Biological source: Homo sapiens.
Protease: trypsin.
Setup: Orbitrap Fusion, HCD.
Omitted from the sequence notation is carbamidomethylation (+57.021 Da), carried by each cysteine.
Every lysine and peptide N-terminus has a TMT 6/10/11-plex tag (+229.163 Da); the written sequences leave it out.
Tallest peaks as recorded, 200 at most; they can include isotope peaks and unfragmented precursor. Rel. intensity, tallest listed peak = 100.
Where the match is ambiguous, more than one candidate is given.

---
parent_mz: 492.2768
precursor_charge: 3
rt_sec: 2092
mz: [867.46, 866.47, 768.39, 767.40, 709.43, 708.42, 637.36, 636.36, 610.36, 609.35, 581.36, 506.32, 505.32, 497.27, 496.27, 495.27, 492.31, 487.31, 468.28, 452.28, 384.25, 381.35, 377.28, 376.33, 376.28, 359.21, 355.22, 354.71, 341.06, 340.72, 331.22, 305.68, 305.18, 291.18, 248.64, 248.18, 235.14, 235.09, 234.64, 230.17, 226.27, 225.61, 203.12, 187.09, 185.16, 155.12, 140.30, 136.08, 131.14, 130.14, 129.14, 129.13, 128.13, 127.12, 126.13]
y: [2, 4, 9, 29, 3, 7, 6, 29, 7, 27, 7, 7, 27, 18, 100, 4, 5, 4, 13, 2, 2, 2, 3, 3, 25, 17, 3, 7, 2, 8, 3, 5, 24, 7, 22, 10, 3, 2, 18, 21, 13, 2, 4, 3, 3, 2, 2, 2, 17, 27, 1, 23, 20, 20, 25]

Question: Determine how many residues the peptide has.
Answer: Its length is 8 residues.

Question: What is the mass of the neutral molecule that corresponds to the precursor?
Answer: A neutral mass of 1473.809 Da follows from (m/z − 1.00728) × 3.

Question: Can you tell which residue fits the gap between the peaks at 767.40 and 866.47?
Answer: The gap comes to 99.07. The residue that fits is valine (V), residue mass 99.07.

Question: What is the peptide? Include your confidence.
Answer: EHLVMMEK
Est. probability: 99%

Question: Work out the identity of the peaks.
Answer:
126.13: tag reporter
127.12: tag reporter
128.13: tag reporter
129.13: tag reporter
129.14: tag reporter
130.14: tag reporter
131.14: tag reporter
230.17: whole tag
248.64: b2 2+
305.18: b3 2+
305.68: b3 2+ 13C
331.22: a1
354.71: b4 2+
359.21: b1
376.28: y1
377.28: y1 13C
468.28: a2
487.31: y2-H2O
496.27: b2
497.27: b2 13C
505.32: y2
506.32: y2 13C
581.36: a3
609.35: b3
610.36: b3 13C
636.36: y3
637.36: y3 13C
708.42: b4
709.43: b4 13C
767.40: y4
866.47: y5

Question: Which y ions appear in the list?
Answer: y1, y2, y3, y4 and y5.

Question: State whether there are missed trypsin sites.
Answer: No missed sites.

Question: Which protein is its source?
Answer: Dual specificity protein kinase CLK3 (CLK3, P49761), residues 381 to 388.